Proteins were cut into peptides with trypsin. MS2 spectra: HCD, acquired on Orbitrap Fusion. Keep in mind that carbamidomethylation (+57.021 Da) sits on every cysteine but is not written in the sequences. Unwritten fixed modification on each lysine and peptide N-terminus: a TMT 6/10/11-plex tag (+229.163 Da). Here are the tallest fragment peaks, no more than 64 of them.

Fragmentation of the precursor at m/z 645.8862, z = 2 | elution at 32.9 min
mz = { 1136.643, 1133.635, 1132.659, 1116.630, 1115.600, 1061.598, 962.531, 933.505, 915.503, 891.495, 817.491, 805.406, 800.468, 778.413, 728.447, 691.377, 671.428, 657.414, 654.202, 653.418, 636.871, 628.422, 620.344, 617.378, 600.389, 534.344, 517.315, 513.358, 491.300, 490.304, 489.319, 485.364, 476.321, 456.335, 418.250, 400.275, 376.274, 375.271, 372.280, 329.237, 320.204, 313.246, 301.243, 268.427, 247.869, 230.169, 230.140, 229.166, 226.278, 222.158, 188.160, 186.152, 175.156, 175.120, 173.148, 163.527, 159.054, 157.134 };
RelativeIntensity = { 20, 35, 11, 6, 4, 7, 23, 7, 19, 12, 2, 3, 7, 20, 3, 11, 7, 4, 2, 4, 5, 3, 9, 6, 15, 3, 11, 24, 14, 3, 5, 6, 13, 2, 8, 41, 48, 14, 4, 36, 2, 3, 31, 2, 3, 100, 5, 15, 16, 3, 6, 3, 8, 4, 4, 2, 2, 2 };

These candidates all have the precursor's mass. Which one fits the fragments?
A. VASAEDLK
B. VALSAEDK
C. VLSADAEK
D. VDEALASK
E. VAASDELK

Selected: B, VALSAEDK. b and y ions that find a matching peak: 6 for A, 14 for B, 6 for C, 5 for D and 6 for E.

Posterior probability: 99%
Fragment annotation:
- 376.27: y1
- 491.30: y2
- 620.34: y3
- 691.38: y4
- 778.41: y5
- 891.50: y6
- 962.53: y7
- 329.24: b1
- 400.28: b2
- 513.36: b3
- 600.39: b4
- 671.43: b5
- 800.47: b6
- 915.50: b7
- 653.42: b5-H2O
- 301.24: a1
- 372.28: a2
- 485.36: a3
- 230.17: tag ion